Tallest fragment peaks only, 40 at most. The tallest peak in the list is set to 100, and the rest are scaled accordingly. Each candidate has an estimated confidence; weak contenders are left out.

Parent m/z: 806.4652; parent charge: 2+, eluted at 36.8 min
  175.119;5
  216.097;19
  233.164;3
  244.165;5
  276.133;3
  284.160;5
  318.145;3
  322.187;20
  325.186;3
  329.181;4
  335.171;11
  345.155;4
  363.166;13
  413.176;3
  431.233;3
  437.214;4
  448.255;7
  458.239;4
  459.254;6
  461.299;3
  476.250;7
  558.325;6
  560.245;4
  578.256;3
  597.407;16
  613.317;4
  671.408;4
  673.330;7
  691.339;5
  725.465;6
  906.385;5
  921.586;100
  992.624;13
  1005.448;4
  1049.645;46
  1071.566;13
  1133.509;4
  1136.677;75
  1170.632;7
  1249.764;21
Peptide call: SGAFLSGAPVQPVILR
Conf.: almost certain
Alternatives: none
PTMs: none
Formula: C74H122N20O20
Explained intensity: 77%
Bond coverage: 9 of 15
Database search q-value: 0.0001
Measured neutral mass: 1610.916 Da
Marked peaks:
  175.119;5 y1
  216.097;19 b3
  233.164;3 ?
  244.165;5 ?
  276.133;3 int. GAF
  284.160;5 ?
  318.145;3 ?
  322.187;20 ?
  325.186;3 int. PVQ
  329.181;4 int. LSGA
  335.171;11 a4
  345.155;4 b4-H2O
  363.166;13 b4
  413.176;3 ?
  431.233;3 ?
  437.214;4 ?
  448.255;7 a5
  458.239;4 b5-H2O
  459.254;6 ?
  461.299;3 y8^2+
  476.250;7 b5
  558.325;6 ?
  560.245;4 ?
  578.256;3 ?
  597.407;16 y5
  613.317;4 ?
  671.408;4 ?
  673.330;7 b8-H2O
  691.339;5 b8
  725.465;6 y6
  906.385;5 ?
  921.586;100 y8
  992.624;13 y9
  1005.448;4 ?
  1049.645;46 y10
  1071.566;13 ?
  1133.509;4 ?
  1136.677;75 y11
  1170.632;7 ?
  1249.764;21 y12

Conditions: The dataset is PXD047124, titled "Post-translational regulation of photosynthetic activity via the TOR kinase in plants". Source species: Nicotiana benthamiana. Sample conditions: material: leaf; treatment: biotin labelling; extract: streptavidin enrichment of biotinylated proteins. Digestion of the proteins employed trypsin. Recorded with HCD fragmentation (instrument: Q Exactive).